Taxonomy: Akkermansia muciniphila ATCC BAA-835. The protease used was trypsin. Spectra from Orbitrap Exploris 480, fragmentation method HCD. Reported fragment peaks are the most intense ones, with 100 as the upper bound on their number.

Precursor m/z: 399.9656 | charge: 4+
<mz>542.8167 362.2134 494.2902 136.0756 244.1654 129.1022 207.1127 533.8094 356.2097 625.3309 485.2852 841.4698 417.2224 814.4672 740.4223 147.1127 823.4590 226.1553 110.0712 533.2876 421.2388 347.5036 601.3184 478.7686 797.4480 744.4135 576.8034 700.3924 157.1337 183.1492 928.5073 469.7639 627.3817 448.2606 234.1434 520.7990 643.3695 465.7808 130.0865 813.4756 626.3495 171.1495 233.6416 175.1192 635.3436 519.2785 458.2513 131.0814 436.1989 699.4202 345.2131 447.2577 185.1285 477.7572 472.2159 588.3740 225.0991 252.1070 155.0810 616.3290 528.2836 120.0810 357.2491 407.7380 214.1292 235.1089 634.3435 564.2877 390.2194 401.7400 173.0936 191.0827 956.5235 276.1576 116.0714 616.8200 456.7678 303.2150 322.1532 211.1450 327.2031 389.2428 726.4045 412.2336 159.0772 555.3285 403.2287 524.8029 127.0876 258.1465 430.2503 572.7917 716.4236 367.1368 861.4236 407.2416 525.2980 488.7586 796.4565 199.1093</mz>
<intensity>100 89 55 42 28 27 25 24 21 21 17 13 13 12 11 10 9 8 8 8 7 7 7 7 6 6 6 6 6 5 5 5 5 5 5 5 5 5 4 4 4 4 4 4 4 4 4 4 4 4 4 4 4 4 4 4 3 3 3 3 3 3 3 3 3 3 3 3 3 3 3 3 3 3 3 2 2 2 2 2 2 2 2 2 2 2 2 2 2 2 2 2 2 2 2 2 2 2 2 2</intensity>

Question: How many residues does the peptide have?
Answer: Residues: 14.

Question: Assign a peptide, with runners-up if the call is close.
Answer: IAYPSHNPEAKIEK 99%

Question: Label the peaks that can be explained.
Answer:
| m/z | ion |
|---|---|
| 147.1127 | y1 |
| 276.1576 | y2 |
| 389.2428 | y3 |
| 588.3740 | y5 |
| 814.4672 | y7 |
| 407.7380 | y7++ |
| 928.5073 | y8 |
| 533.2876 | y9++ |
| 576.8034 | y10++ |
| 625.3309 | y11++ |
| 417.2224 | y11+++ |
| 185.1285 | b2 |
| 129.1022 | y1-H2O |
| 130.0865 | y1-NH3 |
| 258.1465 | y2-H2O |
| 700.3924 | y6-NH3 |
| 796.4565 | y7-H2O |
| 797.4480 | y7-NH3 |
| 616.3290 | y11-H2O++ |
| 616.8200 | y11-NH3++ |
| 157.1337 | a2 |
| 322.1532 | PSH internal |
| 110.0712 | imm(H) |
| 136.0756 | imm(Y) |

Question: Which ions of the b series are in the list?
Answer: b2.

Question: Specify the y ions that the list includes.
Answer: y1, y2, y3, y5, y7, y8, y9, y10 and y11.